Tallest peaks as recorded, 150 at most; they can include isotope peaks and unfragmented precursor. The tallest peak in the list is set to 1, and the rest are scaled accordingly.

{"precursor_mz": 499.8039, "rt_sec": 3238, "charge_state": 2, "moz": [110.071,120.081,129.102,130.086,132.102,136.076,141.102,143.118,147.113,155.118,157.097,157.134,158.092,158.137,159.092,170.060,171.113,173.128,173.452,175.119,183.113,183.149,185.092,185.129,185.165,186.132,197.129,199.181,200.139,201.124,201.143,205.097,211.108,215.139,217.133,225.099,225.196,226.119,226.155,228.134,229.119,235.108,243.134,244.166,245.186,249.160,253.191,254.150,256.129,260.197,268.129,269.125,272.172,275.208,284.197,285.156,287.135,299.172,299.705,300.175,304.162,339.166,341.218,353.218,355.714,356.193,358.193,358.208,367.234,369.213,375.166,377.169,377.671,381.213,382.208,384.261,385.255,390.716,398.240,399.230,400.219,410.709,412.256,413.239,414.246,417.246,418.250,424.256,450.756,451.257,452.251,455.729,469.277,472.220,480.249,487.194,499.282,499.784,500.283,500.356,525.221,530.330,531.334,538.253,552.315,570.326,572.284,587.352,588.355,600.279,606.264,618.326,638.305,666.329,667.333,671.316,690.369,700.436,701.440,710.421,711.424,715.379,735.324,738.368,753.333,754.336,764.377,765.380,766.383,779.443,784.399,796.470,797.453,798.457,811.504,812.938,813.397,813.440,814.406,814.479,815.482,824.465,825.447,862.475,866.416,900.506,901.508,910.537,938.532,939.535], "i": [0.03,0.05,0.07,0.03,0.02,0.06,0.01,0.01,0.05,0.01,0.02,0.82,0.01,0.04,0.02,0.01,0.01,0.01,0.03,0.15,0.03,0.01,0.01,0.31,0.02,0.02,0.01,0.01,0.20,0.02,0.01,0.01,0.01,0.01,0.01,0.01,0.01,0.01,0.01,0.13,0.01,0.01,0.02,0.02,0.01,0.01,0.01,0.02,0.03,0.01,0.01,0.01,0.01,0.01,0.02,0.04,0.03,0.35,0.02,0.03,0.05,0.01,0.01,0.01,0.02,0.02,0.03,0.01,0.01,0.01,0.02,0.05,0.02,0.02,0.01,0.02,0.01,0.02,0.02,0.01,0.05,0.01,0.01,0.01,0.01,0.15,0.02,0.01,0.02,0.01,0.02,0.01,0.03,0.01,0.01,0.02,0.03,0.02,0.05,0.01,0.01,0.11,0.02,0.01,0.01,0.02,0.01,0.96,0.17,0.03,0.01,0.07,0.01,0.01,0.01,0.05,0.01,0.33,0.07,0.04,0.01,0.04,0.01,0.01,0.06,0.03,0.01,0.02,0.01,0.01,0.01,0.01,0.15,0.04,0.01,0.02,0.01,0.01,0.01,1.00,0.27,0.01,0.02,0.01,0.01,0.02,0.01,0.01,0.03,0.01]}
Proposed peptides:
  AINLGILER | firm
Modified residues: none
Monoisotopic mass: 997.5920 Da
Precursor error: +1.2 ppm
Matched intensity: 75%
Cleavages seen: 7 of 8
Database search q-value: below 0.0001
Residues whose order the peaks leave open: A1-I2
Assignments: 143.12: internal LG-CO | 157.13: a2 | 158.09: y1-NH3 | 158.14: a2 M+1 | 171.11: internal LG | 175.12: y1 | 185.13: b2 | 186.13: b2 M+1 | 200.14: internal IN-CO | 201.14: internal IN-CO M+1 | 215.14: internal LE-CO | 228.13: internal IN | 243.13: internal LE | 284.20: internal LGI | 285.16: internal NLG | 287.14: y2-NH3 | 299.17: b3 | 300.18: b3 M+1 | 304.16: y2 | 341.22: internal INL | 384.26: a4 | 398.24: internal INLG | 400.22: y3-NH3 | 412.26: b4 | 413.24: internal GILE | 417.25: y3 | 418.25: y3 M+1 | 452.25: b5-NH3 | 469.28: b5 | 530.33: y4 | 531.33: y4 M+1 | 570.33: y5-NH3 | 587.35: y5 | 588.36: y5 M+1 | 700.44: y6 | 701.44: y6 M+1 | 796.47: y7-H2O | 797.45: y7-NH3 | 798.46: y7-NH3 M+1 | 814.48: y7 | 815.48: y7 M+1 | 910.54: y8-NH3

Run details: The study covers Sulfurospirillum multivorans and Sulfurospirillum cavolei NBRC 109482. enzyme=trypsin. Note that the data were acquired on Orbitrap Fusion with HCD fragmentation.